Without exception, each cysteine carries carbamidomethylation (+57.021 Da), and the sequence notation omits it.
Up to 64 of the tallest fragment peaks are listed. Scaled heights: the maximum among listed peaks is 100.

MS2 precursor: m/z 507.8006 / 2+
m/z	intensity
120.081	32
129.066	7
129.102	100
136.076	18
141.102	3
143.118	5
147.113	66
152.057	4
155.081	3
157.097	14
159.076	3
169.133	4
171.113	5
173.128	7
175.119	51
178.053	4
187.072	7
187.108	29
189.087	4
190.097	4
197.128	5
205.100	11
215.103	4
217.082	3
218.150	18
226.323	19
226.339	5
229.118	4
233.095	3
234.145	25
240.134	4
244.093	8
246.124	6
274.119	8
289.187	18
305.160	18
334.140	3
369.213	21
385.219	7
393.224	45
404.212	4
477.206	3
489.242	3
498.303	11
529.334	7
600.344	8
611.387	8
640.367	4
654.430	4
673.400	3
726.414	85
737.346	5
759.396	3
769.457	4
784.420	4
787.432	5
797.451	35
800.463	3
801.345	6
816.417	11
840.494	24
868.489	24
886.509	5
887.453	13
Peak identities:
y1-H2O	129.10
y1	147.11
y2	218.15
y3	289.19
b3	385.22
y4	404.21
b4	498.30
b5	611.39
b6	726.41
a7	769.46
b7	797.45
a8	840.49
b8	868.49
Putative peptide: RVELLDAAK - very high
Mods: none | Mass error: -0.3 ppm | Intensity explained: 45% | Backbone bonds with an ion: 6 of 8 | Precursor neutral mass: 1013.587 Da | Order taken from the database: R1-E3

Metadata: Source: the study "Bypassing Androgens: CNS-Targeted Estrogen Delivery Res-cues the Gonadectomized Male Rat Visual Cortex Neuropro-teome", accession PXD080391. The sample comes from Rattus norvegicus. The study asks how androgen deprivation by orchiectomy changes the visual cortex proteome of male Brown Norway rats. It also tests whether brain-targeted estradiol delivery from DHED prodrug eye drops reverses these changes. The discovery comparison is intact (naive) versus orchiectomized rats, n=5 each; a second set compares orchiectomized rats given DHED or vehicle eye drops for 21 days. Experimental condition: strain: Brown Norway; material: visual cortex. Proteins were proteolysed with trypsin. For these measurements the instrument was Orbitrap Exploris 480.